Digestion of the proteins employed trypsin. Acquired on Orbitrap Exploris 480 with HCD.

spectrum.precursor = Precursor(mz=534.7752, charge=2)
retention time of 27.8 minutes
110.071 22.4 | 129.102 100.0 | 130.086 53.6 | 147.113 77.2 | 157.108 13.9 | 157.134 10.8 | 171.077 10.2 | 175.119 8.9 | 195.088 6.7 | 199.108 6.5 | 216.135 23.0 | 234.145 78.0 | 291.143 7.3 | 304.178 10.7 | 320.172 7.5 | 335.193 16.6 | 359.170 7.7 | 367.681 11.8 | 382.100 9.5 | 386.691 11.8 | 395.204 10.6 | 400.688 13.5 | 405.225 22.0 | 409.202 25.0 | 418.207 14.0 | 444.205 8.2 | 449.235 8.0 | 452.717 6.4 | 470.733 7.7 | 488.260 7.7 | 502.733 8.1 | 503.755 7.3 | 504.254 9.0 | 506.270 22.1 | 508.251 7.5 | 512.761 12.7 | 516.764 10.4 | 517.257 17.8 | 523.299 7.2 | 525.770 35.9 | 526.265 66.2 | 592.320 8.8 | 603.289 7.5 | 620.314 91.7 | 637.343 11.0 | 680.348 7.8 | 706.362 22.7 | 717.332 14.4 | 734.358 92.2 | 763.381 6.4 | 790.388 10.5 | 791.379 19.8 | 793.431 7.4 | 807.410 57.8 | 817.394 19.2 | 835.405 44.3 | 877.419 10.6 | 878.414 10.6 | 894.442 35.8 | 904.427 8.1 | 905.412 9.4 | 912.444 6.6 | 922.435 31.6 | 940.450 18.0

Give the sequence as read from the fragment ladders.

Charge 2+ and m/z 534.7752 put the neutral mass of the precursor at 1067.536 Da.

y ions: C-terminus first, starting mass water plus a proton (19.018):
y1 147.113: +128.095 = K
y2 234.145: +87.032 = S
y3 335.193: +101.048 = T
y4 449.235: +114.042 = N
y ion 912.444: +463.209 = residues left unassigned
From the last y ion up to MH+: 156.10 = R

In the b series, reading runs from the N-terminus and begins at a proton (1.007):
b2 304.178: +303.171 = maybe F + R; order not shown
b3 405.225: +101.047 = T
b4 506.270: +101.045 = T
b5 620.314: +114.044 = N
b6 734.358: +114.044 = N
b7 835.405: +101.047 = T
b8 922.435: +87.030 = S
What is left from the last b ion to MH+ less water: 128.10 = K

Between the cleavages of b 304.178 and y 912.444, by the precursor mass: 147.07 = F

The peptide comes out as RFTTNNTSK, calculated mass 1067.536 Da.

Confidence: 99%
Peak annotations: {"129.102": "y1-H2O", "130.086": "y1-NH3", "147.113": "y1", "216.135": "y2-H2O", "234.145": "y2", "304.178": "b2", "335.193": "y3", "359.170": "b6-NH3++", "367.681": "b6++", "405.225": "b3", "409.202": "b7-H2O++", "418.207": "b7++", "449.235": "y4", "452.717": "b8-H2O++", "488.260": "b4-H2O", "506.270": "b4", "525.770": "prec-H2O++", "526.265": "prec-NH3++", "592.320": "a5", "603.289": "b5-NH3", "620.314": "b5", "706.362": "a6", "717.332": "b6-NH3", "734.358": "b6", "807.410": "a7", "817.394": "b7-H2O", "835.405": "b7", "894.442": "a8", "904.427": "b8-H2O", "905.412": "b8-NH3", "912.444": "y8", "922.435": "b8"}